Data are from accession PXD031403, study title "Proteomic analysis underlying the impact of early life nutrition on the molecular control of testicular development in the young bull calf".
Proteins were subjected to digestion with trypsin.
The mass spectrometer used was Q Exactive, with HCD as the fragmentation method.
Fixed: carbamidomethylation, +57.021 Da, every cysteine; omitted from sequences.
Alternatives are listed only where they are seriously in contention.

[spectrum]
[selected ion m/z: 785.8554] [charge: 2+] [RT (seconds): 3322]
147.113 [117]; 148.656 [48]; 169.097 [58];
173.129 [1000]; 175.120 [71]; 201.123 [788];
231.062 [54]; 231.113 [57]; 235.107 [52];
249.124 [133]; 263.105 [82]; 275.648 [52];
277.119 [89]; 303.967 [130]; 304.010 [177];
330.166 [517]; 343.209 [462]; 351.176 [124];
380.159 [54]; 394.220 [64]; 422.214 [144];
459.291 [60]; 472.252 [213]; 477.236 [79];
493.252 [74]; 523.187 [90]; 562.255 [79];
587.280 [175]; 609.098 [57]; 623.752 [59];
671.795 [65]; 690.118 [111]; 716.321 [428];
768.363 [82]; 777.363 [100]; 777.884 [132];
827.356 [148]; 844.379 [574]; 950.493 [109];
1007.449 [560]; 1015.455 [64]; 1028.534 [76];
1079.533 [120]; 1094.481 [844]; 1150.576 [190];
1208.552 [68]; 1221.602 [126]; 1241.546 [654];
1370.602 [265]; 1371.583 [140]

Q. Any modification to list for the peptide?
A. None.

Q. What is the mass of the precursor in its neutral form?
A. In daltons, 1569.696, from (m/z − 1.00728) × 2.

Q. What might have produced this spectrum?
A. SLEFSYQEDEPAR (99%)

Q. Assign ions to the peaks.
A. y1 (175.120), y3 (343.209), y4 (472.252), y5 (587.280), y6 (716.321), y7 (844.379), y8 (1007.449), y9 (1094.481), y10 (1241.546), y11 (1370.602), b2 (201.123), b3 (330.166), b4 (477.236), y7-NH3 (827.356), a2 (173.129), internal PA (169.097), internal FS (235.107), internal EF-CO (249.124), internal EF (277.119)